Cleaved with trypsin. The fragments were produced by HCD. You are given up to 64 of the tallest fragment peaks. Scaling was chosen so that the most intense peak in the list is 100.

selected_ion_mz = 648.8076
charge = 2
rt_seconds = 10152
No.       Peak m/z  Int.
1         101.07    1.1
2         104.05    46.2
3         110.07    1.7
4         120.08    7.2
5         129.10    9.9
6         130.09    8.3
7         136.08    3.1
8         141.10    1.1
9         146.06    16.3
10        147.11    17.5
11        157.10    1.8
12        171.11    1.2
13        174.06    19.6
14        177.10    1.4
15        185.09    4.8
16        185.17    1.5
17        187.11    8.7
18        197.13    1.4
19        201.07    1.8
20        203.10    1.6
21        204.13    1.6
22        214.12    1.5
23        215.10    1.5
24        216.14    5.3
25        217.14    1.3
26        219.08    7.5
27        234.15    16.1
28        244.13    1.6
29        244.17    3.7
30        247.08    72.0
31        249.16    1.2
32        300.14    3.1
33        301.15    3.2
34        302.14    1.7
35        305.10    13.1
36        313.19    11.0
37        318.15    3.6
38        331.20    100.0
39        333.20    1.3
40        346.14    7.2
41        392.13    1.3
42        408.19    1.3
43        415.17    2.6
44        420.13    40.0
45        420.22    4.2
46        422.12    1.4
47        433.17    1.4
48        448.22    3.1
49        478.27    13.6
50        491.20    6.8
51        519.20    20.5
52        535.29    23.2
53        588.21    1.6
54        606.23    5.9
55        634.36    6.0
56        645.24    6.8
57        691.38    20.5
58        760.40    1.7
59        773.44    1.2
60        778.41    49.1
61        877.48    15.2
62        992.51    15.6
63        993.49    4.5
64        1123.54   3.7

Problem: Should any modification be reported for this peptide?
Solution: Yes, namely acetylation on the N-terminus.

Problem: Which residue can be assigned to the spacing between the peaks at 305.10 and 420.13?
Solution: Here the gap is 115.03, a match for aspartate (D) with its residue mass of 115.03.

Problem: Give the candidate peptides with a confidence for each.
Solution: [+42.0106]-MMDVSGVGFPSK
ID confidence: 99%
Next best: none in contention

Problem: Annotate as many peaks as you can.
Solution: 104.05 is imm. M; 120.08 is imm. F; 129.10 is y1-H2O; 130.09 is y1-NH3; 146.06 is a1; 147.11 is y1; 157.10 is internal GV; 174.06 is b1; 185.09 is internal PS; 187.11 is internal VS; 214.12 is internal GVG; 215.10 is internal DV; 216.14 is y2-H2O; 219.08 is internal MD-CO; 234.15 is y2; 244.13 is internal VSG; 247.08 is internal MD; 301.15 is internal SGVG; 302.14 is internal DVS; 305.10 is b2; 313.19 is y3-H2O; 331.20 is y3; 346.14 is internal MDV; 392.13 is a3; 420.13 is b3; 478.27 is y4; 491.20 is a4; 519.20 is b4; 535.29 is y5; 588.21 is b5-H2O; 606.23 is b5; 634.36 is y6; 645.24 is b6-H2O; 691.38 is y7; 760.40 is y8-H2O; 778.41 is y8; 877.48 is y9; 992.51 is y10; 1123.54 is y11